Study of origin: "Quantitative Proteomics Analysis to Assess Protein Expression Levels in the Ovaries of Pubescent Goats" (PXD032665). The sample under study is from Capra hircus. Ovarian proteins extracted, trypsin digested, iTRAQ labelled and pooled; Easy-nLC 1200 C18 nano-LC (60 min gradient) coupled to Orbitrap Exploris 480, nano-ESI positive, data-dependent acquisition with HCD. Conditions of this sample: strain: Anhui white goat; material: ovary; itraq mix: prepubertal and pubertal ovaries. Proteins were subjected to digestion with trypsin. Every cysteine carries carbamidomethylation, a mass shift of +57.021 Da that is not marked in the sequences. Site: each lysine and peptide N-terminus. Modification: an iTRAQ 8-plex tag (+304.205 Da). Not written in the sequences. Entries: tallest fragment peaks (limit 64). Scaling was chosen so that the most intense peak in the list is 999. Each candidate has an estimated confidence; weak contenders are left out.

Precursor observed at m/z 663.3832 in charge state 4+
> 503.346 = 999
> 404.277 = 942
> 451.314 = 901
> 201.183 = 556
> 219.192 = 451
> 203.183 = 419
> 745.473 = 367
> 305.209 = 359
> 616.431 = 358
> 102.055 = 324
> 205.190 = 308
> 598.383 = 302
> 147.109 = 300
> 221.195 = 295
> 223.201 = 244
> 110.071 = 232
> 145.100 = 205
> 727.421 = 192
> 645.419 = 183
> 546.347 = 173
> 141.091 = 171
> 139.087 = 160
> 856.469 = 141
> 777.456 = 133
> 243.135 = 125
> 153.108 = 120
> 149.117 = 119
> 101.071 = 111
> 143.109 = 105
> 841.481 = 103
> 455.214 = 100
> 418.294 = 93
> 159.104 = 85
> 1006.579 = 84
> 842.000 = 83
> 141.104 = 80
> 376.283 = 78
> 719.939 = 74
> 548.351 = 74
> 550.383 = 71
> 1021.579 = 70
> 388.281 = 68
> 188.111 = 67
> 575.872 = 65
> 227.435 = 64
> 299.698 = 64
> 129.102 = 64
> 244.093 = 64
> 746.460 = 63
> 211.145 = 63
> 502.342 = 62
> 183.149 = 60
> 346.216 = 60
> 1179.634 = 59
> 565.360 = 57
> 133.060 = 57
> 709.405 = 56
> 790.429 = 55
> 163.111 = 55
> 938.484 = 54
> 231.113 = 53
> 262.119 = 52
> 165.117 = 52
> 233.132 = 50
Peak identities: imm(Q) (101.071), imm(E) (102.055), int DQ (244.093), int FN (262.119), y2 2+ (299.698), cleaved tag (305.209), a1 (376.283), b1 (404.277), y1 (451.314), b2 (503.346), y2 (598.383), b3 (616.431), y3-H2O (709.405), b7 2+ (719.939), y3 (727.421), b4 (745.473), b8 2+ (777.456), int NKDQ (790.429), b9 2+ (841.481), y4 (856.469), b6 (1006.579)
Likeliest peptide: VVIEFNKDQLEEFK [99%]
Monoisotopic mass: 2649.5146 Da; Precursor mass error: -4.1 ppm; Matched intensity: 49%; Cleavages seen: 12 of 13; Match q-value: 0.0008; Protein match: Myosin light chain 6B (MYL6B, A0A8C2SGM8); Position in protein: 60-73; Precursor neutral mass: 2649.504 Da